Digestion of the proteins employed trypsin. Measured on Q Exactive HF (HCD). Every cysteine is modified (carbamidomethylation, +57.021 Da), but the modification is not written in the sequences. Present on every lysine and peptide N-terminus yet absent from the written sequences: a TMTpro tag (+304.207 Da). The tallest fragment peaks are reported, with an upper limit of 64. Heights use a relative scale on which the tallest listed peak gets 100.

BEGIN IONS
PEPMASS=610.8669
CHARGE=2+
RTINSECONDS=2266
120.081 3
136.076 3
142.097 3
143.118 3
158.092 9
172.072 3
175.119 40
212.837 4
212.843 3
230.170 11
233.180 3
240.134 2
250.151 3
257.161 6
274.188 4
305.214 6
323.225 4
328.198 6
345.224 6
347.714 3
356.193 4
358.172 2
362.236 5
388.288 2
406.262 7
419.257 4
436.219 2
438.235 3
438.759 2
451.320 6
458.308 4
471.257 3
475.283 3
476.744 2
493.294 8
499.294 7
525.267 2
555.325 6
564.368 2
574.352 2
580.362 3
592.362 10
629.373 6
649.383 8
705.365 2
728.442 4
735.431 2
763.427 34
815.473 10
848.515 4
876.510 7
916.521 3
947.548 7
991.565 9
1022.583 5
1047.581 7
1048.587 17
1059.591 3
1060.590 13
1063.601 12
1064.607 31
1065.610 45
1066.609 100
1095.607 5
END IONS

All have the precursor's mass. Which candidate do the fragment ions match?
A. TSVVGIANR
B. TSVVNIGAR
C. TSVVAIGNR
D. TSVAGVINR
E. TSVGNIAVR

Option E. Matching the b and y ions to the spectrum gives 7 for A, 7 for B, 7 for C, 7 for D and 14 for E.

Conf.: 0.99
Peaks accounted for:
175.119 y1
763.427 b5
815.473 y8
592.362 b3
158.092 y1-NH3
493.294 b2
649.383 b4
876.510 b6
406.262 b1
947.548 b7
305.214 cleaved tag
555.325 y5-NH3
328.198 y3-NH3
629.373 y6
345.224 y3
257.161 y2-NH3
458.308 y4
728.442 y7
848.515 a6
356.193 int(GNIA)
274.188 y2
475.283 b2-H2O
735.431 a5
564.368 a3
358.172 int(SVGN)
574.352 b3-H2O